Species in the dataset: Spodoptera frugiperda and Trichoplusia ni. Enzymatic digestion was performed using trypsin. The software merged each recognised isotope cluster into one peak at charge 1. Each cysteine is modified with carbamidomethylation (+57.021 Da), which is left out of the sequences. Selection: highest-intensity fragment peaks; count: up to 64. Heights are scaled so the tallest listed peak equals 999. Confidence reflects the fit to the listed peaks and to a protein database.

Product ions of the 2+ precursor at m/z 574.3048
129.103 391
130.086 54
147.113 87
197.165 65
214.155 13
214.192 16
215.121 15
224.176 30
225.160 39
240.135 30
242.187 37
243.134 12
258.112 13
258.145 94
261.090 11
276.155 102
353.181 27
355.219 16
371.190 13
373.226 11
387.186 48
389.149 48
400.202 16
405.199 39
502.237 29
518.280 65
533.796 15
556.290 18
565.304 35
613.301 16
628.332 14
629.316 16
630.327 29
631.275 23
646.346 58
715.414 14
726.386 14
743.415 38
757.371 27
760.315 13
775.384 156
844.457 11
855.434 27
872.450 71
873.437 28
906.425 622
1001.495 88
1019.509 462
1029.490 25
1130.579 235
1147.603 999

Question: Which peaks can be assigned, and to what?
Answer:
147.113,y1
276.155,y2
405.199,y3
518.280,y4
646.346,y5
775.384,y6
906.425,y7
1019.509,y8
242.187,b2
373.226,b3
630.327,b5
743.415,b6
872.450,b7
1001.495,b8
129.103,y1-H2O
130.086,y1-NH3
258.145,y2-H2O
387.186,y3-H2O
628.332,y5-H2O
629.316,y5-NH3
757.371,y6-H2O
224.176,b2-H2O
225.160,b2-NH3
355.219,b3-H2O
613.301,b5-NH3
726.386,b6-NH3
855.434,b7-NH3
214.192,a2
715.414,a6
844.457,a7
565.304,parent-H2O²⁺
1147.603,parent
243.134,int(LE)
261.090,int(ME)
353.181,int(EQL-H2O)
371.190,int(EQL)
389.149,int(MEQ)
502.237,int(LMEQ)

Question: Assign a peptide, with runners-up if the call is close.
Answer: KLMEQLEEK
Confidence in the match: very high

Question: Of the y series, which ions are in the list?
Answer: y1, y2, y3, y4, y5, y6, y7 and y8.

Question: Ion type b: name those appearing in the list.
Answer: b2, b3, b5, b6, b7 and b8.

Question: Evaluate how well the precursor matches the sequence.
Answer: That is an error of -0.4 ppm, since the calculated m/z is 574.3050.

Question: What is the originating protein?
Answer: Mitochondrial import inner membrane translocase subunit TIM50 (LOC118274163, A0A2H1WSQ7, Spodoptera frugiperda), residues 353 to 361; it is shared, with other genes numbering 1.